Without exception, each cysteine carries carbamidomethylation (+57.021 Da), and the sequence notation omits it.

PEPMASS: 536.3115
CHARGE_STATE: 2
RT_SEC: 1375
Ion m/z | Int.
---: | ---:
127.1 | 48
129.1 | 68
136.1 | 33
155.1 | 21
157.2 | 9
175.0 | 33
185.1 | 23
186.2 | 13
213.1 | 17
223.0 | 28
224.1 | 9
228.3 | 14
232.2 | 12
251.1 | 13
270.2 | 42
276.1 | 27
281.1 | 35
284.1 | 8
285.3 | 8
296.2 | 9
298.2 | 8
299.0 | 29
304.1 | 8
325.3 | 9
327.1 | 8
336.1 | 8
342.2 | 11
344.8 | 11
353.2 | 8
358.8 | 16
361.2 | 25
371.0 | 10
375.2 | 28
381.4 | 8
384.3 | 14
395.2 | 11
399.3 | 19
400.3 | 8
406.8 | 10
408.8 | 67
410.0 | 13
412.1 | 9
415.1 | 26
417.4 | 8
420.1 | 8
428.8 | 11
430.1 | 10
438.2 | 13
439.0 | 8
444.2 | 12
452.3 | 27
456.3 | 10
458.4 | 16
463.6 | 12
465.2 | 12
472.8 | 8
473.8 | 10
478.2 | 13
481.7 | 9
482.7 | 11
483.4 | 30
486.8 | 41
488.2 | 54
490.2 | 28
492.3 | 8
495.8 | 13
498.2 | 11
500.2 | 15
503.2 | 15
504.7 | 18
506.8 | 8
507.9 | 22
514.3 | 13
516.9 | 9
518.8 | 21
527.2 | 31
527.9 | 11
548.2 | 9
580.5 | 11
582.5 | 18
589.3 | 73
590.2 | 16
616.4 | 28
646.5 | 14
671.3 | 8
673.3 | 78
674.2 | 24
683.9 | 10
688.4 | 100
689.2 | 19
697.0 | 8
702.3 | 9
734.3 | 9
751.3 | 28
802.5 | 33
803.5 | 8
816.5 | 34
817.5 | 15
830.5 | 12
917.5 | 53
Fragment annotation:
y1: 175.0
y2: 304.1
y3: 361.2
y4: 490.2
y5: 589.3
y6: 688.4
y6++: 344.8
y7: 816.5
y7++: 408.8
y9++: 486.8
b2: 157.2
b4: 384.3
b5: 483.4
y6-NH3: 671.3
a2: 129.1
precursor-H2O++: 527.2
y5 isotope: 590.2
y6 isotope: 689.2
y7 isotope: 817.5
Best candidate: VGVKVVEGER, 0.99
Modified residues: none
Precursor error: +0.0 ppm
Bond coverage: 9 of 9
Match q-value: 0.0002

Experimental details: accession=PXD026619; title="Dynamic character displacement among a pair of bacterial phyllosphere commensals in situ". Organisms in this study: Rhizobium sp. Leaf68 and Sphingomonas sp. Leaf257. The enzyme used for digestion was trypsin. These are HCD spectra acquired on Orbitrap Fusion. Fragment m/z values are accurate only to about 0.5.